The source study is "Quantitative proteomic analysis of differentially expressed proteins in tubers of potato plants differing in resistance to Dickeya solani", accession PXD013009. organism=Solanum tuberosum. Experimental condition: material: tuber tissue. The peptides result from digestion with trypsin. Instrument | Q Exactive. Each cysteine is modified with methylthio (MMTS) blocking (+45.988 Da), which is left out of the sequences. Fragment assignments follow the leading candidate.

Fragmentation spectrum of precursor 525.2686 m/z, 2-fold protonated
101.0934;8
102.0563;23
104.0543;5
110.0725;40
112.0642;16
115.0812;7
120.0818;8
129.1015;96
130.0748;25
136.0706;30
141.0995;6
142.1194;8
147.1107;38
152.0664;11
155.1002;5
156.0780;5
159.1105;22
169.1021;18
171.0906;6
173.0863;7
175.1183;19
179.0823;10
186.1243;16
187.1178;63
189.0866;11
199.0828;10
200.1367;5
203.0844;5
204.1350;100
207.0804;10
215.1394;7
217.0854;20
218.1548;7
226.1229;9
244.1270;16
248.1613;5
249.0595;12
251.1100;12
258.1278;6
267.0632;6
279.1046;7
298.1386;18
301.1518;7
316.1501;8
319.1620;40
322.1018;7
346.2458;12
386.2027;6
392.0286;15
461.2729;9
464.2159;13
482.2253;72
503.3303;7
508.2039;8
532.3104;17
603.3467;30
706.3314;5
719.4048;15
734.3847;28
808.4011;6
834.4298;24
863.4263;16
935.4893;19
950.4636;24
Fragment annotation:
147.11 → y1+ +K
346.25 → y3+ +KA
461.27 → y4+ +D
532.31 → y5+ +A
603.35 → y6+ +A
734.38 → y7+ +M
863.43 → y8+ +E
950.46 → y9+ +S
316.15 → b3+ +VSE
129.10 → y1-H2O+
298.14 → b3-H2O+
159.11 → a2+
102.06 → E immonium
104.05 → M immonium
Best match: VSEMAADKAK
Posterior probability: 99%
Other possibilities: none
Monoisotopic mass: 1048.5223 Da
Intensity explained: 30%
Observed mass: 1048.523 Da
Order not shown by the fragments: K8-A9